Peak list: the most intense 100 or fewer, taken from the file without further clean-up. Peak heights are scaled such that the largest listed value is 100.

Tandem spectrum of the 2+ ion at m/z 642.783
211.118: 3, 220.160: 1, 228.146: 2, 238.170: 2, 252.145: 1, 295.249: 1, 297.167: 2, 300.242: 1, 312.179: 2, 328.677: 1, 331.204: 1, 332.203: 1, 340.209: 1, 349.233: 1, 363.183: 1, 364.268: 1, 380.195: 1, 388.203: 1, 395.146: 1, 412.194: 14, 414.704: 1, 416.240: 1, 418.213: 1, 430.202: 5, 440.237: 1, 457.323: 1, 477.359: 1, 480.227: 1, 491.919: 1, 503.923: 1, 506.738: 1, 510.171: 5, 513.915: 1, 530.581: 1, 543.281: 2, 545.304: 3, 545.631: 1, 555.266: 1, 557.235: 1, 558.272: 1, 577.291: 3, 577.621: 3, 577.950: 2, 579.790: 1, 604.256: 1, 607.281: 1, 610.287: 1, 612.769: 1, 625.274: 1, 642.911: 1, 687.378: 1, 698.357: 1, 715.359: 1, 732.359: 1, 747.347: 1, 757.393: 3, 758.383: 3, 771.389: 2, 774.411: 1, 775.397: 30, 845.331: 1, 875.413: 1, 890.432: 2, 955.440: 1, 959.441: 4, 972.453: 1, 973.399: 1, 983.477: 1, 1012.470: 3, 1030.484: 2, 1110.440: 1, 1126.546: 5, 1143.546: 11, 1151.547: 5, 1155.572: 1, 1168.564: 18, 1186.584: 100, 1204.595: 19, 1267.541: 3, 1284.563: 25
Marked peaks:
  312.18 y2 +HR
  440.24 y3 +Q
  577.29 y4 +H
  775.40 y6 +PT
  388.20 y6^2
  890.43 y7 +D
  228.15 b2 +AR
  395.15 b3 +S(+79.97)
  510.17 b4 +D
  845.33 b7 +PTH
  973.40 b8 +Q
  1110.44 b9 +H
  757.39 y6-H2O
  959.44 y8-H3PO4
  480.23 y8-H3PO4^2
  558.27 y9-H3PO4^2
  211.12 b2-NH3
  297.17 b3-H3PO4
  412.19 b4-H3PO4
  747.35 b7-H3PO4
  875.41 b8-H3PO4
  1012.47 b9-H3PO4
  506.74 b9-H3PO4^2
  1284.56 prec
Candidate peptides:
1. ARS(+79.97)DPTHQHR - very high
Formula: C48H78N21O19P
Cleavages seen: 7 of 9
From protein: Dual specificity tyrosine-phosphorylation-regulated kinase 1A (DYRK1A, Q13627)
Taxon: Homo sapiens
Precursor neutral mass: 1283.551 Da
Residues the ladder does not order: A1-R2, P5-T6

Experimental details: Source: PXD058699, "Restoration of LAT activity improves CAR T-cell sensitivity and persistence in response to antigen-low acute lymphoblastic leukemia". Material from Homo sapiens was analysed. Proteins were proteolysed with trypsin. Instrument | Q Exactive HF-X. Fragments with a clear isotope pattern were recalculated as singly charged ions.